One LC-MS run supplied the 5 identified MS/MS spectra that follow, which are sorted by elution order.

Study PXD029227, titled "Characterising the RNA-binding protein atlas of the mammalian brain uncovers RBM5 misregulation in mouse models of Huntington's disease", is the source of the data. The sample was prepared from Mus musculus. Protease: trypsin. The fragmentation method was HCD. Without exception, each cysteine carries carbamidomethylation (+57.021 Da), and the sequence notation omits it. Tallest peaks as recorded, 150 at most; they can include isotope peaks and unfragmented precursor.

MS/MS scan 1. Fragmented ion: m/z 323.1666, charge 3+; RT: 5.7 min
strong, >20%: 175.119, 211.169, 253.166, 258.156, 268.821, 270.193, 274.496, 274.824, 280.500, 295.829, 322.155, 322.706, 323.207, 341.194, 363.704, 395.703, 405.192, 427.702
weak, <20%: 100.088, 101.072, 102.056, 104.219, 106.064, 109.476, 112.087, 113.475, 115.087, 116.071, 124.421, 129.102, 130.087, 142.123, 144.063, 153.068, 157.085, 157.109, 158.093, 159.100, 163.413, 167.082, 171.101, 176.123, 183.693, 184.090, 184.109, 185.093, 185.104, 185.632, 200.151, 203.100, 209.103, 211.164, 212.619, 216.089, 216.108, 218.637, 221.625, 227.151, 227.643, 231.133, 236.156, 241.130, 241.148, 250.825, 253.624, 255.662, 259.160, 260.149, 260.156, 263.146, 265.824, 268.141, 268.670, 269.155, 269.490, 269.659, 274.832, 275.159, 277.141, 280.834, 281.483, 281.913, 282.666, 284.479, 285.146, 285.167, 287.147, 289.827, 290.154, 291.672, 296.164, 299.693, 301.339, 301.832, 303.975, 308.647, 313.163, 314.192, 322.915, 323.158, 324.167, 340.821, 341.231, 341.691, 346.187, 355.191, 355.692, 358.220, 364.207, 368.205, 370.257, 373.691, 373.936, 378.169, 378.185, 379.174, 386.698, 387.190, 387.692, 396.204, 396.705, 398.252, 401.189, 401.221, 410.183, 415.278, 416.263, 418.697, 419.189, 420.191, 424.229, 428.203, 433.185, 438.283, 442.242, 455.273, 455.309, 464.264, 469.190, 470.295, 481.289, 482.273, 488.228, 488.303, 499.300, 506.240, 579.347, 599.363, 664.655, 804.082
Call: IRQTM[Oxidation]M[Oxidation]R
Reliability: 95%
Peak annotations:
175.119	y1
469.190	y3
427.702	y6^2
270.193	b2
398.252	b3
499.300	b4
157.109	y1-H2O
158.093	y1-NH3
258.156	y2-CH4SO
153.068	y2-NH3^2
405.192	y3-CH4SO
506.240	y4-CH4SO
395.703	y6-CH4SO^2
418.697	y6-H2O^2
419.189	y6-NH3^2
253.166	b2-NH3
481.289	b4-H2O
482.273	b4-NH3
241.148	b4-H2O^2
370.257	a3
301.832	precursor-CH4SO^3
101.072	Imm-Q
112.087	Imm-R-NH3
176.123	y1 iso1
259.160	y2-CH4SO iso1
396.204	y6-CH4SO^2 iso1
396.705	y6-CH4SO^2 iso2
428.203	y6^2 iso1

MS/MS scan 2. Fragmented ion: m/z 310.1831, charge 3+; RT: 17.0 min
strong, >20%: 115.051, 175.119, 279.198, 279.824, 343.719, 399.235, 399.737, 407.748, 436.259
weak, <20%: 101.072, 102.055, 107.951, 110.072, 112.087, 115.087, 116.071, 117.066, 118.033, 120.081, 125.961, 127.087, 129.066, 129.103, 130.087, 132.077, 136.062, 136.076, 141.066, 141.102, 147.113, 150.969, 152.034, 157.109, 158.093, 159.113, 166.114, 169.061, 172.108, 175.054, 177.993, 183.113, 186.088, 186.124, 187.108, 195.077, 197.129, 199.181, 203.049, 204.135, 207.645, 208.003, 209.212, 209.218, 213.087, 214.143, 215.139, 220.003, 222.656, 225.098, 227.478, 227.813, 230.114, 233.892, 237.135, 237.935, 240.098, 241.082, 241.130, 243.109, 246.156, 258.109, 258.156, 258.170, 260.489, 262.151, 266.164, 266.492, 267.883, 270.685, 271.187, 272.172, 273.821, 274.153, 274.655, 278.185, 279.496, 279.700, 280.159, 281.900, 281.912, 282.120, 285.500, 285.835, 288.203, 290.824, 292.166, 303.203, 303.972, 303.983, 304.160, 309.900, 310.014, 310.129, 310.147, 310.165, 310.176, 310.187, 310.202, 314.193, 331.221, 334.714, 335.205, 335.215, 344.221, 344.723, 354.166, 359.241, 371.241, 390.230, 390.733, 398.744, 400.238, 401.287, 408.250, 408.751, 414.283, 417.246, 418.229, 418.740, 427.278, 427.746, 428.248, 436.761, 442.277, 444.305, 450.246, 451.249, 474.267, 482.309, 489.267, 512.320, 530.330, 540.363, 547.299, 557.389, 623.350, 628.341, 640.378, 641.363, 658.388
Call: GGQELIRR
Reliability: 99%
Peak annotations:
175.119	y1
331.221	y2
166.114	y2^2
444.305	y3
222.656	y3^2
557.389	y4
279.198	y4^2
343.719	y5^2
407.748	y6^2
436.259	y7^2
115.051	b2
243.109	b3
157.109	y1-H2O
158.093	y1-NH3
314.193	y2-NH3
427.278	y3-NH3
214.143	y3-NH3^2
540.363	y4-NH3
270.685	y4-NH3^2
334.714	y5-H2O^2
335.205	y5-NH3^2
398.744	y6-H2O^2
399.235	y6-NH3^2
427.746	y7-NH3^2
225.098	b3-H2O
186.088	internal GQ
230.114	internal QE-CO
240.098	internal QE-H2O
258.109	internal QE
512.320	internal ELIR
101.072	Imm-Q
102.055	Imm-E
112.087	Imm-R-NH3
279.700	y4^2 iso1
335.215	y5-H2O^2 iso1
344.221	y5^2 iso1
344.723	y5^2 iso2
399.737	y6-NH3^2 iso1
400.238	y6-NH3^2 iso2
408.250	y6^2 iso1
408.751	y6^2 iso2
428.248	y7-NH3^2 iso1
436.761	y7^2 iso1
Looks chimeric with: TRLAADVGK (3+), giving y1 147.113, y2 204.135, b2 258.156, y3 303.203, b3 371.241, y4 418.229, b4 442.277, y5 489.267, b6 628.341

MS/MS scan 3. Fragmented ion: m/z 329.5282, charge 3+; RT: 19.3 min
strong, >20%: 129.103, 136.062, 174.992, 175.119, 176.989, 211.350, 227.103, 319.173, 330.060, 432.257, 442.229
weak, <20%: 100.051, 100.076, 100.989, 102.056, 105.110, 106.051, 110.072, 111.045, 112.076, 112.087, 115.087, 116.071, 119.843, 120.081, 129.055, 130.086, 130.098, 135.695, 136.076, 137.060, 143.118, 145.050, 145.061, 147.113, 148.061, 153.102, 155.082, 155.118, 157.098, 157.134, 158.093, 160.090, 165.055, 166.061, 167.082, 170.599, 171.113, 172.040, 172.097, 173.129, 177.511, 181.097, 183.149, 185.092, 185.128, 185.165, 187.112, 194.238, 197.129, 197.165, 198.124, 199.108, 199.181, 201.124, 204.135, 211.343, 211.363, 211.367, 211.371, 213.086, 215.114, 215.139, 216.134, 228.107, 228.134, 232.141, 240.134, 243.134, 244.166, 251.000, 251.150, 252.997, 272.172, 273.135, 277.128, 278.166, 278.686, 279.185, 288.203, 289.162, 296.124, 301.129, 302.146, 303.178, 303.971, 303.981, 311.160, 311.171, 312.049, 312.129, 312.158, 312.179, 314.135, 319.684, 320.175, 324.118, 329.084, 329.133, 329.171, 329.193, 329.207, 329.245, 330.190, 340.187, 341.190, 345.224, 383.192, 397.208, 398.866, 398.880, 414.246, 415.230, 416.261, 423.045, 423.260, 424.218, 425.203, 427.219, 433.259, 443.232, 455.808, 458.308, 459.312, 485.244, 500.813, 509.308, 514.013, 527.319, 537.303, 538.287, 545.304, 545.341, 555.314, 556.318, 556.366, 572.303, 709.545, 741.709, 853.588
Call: KSPEIISGR
Reliability: 99%
Peak annotations:
175.119	y1
232.141	y2
319.173	y3
160.090	y3^2
432.257	y4
545.341	y5
216.134	b2
157.098	b3^2
442.229	b4
555.314	b5
158.093	y1-NH3
215.114	y2-NH3
302.146	y3-NH3
414.246	y4-H2O
415.230	y4-NH3
198.124	b2-H2O
199.108	b2-NH3
424.218	b4-H2O
425.203	b4-NH3
537.303	b5-H2O
538.287	b5-NH3
527.319	a5
296.124	internal SPE-H2O
314.135	internal SPE
340.187	internal PEI
427.219	internal SPEI
102.056	Imm-E
112.087	Imm-R-NH3
320.175	y3 iso1
341.190	internal PEI iso1
433.259	y4 iso1
443.232	b4 iso1
556.318	b5 iso1

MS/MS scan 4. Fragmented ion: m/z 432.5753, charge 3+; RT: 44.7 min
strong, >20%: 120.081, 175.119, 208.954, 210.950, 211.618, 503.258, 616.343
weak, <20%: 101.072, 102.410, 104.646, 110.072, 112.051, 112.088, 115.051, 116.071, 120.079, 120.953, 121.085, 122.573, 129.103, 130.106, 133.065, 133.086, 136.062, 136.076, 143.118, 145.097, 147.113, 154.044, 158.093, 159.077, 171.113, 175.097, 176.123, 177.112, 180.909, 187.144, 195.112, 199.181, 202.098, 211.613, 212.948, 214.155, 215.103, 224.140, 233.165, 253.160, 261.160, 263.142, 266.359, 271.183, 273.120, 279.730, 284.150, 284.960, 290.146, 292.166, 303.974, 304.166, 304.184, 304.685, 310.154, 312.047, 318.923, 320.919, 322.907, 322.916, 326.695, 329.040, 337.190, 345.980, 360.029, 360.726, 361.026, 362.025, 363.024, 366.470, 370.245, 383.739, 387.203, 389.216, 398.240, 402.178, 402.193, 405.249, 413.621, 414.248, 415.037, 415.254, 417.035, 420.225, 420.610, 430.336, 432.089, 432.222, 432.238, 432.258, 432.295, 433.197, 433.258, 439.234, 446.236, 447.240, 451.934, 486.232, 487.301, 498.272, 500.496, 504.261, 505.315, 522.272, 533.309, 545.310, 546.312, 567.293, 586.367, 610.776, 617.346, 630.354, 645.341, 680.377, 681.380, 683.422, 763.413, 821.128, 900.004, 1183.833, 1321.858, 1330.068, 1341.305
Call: YKQIFLGGVDR
Reliability: 99%
Peak annotations:
175.119	y1
290.146	y2
389.216	y3
195.112	y3^2
446.236	y4
503.258	y5
616.343	y6
763.413	y7
292.166	b2
420.225	b3
533.309	b4
680.377	b5
158.093	y1-NH3
273.120	y2-NH3
486.232	y5-NH3
505.315	a4
115.051	internal GG
143.118	internal LG-CO
171.113	internal LG
215.103	internal VD
233.165	internal IF-CO
261.160	internal IF
370.245	internal KQI
101.072	Imm-Q
112.088	Imm-R-NH3
120.081	Imm-F
136.076	Imm-Y
121.085	Imm-F iso1
176.123	y1 iso1
447.240	y4 iso1
504.261	y5 iso1
617.346	y6 iso1
681.380	b5 iso1

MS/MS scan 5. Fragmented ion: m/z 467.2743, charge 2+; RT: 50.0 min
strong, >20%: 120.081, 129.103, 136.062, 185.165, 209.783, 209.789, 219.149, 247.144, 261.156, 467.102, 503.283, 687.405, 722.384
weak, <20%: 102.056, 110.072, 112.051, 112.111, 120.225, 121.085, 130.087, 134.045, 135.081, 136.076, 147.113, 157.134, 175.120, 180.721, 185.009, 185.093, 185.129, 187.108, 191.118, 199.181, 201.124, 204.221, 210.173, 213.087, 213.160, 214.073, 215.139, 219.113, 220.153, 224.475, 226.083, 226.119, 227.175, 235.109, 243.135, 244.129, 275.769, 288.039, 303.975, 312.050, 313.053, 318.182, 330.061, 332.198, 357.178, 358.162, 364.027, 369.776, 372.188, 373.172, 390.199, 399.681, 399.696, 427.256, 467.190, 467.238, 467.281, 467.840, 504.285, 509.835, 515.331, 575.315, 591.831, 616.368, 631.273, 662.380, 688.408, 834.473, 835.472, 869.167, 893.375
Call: VFAILENK
Reliability: 99%
Peak annotations:
147.113	y1
261.156	y2
390.199	y3
503.283	y4
616.368	y5
687.405	y6
834.473	y7
247.144	b2
318.182	b3
129.103	y1-H2O
130.087	y1-NH3
244.129	y2-NH3
372.188	y3-H2O
373.172	y3-NH3
219.149	a2
157.134	internal AI-CO
185.129	internal AI
191.118	internal FA-CO
199.181	internal IL-CO
215.139	internal LE-CO
219.113	internal FA
227.175	internal IL
243.135	internal LE
332.198	internal FAI
357.178	internal LEN
427.256	internal AILE
102.056	Imm-E
120.081	Imm-F
121.085	Imm-F iso1
220.153	a2 iso1
504.285	y4 iso1
688.408	y6 iso1
835.472	y7 iso1